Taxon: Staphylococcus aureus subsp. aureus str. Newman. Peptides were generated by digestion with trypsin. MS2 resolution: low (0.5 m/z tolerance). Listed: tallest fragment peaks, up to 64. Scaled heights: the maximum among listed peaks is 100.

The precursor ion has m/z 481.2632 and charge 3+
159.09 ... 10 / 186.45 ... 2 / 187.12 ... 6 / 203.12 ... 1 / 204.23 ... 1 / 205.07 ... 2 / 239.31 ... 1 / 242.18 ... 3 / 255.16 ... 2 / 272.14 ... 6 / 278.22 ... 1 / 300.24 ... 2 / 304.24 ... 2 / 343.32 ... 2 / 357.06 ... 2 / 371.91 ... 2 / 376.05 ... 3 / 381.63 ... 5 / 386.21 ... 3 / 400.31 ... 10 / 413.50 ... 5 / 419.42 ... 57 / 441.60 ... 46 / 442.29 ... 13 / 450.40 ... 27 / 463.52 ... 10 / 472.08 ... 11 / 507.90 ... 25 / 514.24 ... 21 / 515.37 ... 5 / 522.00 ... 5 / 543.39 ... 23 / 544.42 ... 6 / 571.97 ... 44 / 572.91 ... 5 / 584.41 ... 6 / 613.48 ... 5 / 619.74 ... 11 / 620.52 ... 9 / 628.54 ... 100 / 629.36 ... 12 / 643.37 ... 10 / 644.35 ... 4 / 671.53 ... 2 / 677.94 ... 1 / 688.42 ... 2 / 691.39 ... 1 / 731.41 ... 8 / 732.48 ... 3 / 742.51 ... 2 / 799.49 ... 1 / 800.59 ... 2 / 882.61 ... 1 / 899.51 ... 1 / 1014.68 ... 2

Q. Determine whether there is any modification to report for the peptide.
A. None to report.

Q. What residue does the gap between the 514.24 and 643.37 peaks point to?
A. Peak-to-peak difference 129.13; matches glutamate (E), residue mass 129.04.

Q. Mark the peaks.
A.
mz,ion
628.54,y11^2
419.42,y11^3
571.97,y10^2
450.40,y8^2
507.90,y9^2
543.39,b5
514.24,y5
159.09,a2
643.37,y6
400.31,y4 or b7^2
187.12,b2
544.42,b5 iso1
381.63,y10^3
522.00,b9^2
644.35,y6 iso1
386.21,y7^2
300.24,b3
899.51,y8
799.49,b7

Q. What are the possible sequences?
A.
  SVLKDQKENGAPR (confidence 99%)

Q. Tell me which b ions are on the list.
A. b2, b3, b5, b7 and b9.